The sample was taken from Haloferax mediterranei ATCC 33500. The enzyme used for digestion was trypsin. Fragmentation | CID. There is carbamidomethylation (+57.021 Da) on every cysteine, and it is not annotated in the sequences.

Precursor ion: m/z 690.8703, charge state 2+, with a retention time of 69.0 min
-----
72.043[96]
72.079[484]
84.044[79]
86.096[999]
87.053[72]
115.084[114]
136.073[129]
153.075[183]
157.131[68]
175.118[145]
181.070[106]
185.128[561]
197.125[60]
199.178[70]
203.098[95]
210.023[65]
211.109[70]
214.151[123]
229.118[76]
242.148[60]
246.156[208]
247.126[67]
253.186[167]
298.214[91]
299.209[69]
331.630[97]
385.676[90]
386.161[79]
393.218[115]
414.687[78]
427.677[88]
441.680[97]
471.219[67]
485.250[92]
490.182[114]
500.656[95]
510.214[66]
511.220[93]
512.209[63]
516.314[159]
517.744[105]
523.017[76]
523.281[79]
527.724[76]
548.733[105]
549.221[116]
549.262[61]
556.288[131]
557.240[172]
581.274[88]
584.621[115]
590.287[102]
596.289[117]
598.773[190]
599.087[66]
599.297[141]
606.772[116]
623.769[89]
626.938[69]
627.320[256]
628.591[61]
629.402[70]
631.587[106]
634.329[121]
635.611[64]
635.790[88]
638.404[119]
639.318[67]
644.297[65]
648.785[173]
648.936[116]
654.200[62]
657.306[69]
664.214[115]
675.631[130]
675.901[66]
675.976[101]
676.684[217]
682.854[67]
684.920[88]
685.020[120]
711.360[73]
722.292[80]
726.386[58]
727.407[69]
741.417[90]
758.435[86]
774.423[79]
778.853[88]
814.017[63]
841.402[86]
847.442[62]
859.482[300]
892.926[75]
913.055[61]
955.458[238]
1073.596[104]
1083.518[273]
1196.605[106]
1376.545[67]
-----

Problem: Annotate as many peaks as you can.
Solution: 175.118 y(1) +R; 246.156 y(2) +A; 393.218 y(3) +F; 556.288 y(4) +Y; 627.320 y(5) +A; 726.386 y(6) +V; 955.458 y(8) +ND; 1083.518 y(9) +Q; 1196.605 y(10) +I; 185.128 b(2) +AL; 298.214 b(3) +I; 590.287 y(10)-NH3^2; 523.281 b(5)-NH3; 157.131 a(2); 471.219 IQND internal; 72.079 immonium V; 84.044 immonium Q-NH3; 86.096 immonium L/I; 136.073 immonium Y

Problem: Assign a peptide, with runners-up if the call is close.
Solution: {"ALIQNDVAYFAR": 0.99}

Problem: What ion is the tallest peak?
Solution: m/z 86.096 corresponds to immonium L/I, i.e. the immonium ion of leucine or isoleucine.

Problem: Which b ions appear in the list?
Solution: b2 and b3.

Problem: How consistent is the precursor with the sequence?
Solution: With a calculated m/z of 690.8672, the error comes to +4.6 ppm.

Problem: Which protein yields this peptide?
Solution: C4-dicarboxylate ABC transporter substrate-binding protein (imp, I3R8S8), residues 111 to 122.